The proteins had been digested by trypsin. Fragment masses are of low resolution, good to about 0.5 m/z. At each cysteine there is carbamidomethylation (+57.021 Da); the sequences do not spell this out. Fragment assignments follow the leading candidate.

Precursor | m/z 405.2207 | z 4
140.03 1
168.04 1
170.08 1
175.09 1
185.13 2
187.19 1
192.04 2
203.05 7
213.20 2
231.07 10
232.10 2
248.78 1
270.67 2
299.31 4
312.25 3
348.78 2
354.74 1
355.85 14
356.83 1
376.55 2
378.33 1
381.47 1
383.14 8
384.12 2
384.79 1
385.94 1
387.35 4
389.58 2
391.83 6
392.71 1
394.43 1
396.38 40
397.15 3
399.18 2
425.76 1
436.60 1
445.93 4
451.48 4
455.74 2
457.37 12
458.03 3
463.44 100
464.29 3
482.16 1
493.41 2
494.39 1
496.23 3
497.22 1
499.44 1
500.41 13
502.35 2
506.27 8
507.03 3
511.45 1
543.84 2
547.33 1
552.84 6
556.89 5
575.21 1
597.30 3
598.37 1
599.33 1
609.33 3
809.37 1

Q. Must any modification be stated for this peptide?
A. The answer is no.

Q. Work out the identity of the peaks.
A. 312.25 = y2 +HR | 383.14 = y3 +A | 496.23 = y4 +I | 597.30 = y5 +T | 299.31 = y5^2 | 355.85 = y6^2 +L | 556.89 = y10^2 | 463.44 = y12^3 +FK | 231.07 = b2 +TE | 506.27 = b4 +FK | 457.37 = y12-H2O^3 | 500.41 = y13-H2O^3 | 552.84 = b10-H2O^2 | 609.33 = b11-H2O^2 | 203.05 = a2 | 396.38 = b7-H2O^2 or y7-H2O^2 | 384.12 = y3+i | 497.22 = y4+i | 598.37 = y5+i

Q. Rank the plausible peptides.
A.
1) TEFKDSTVLTIAHR [99%]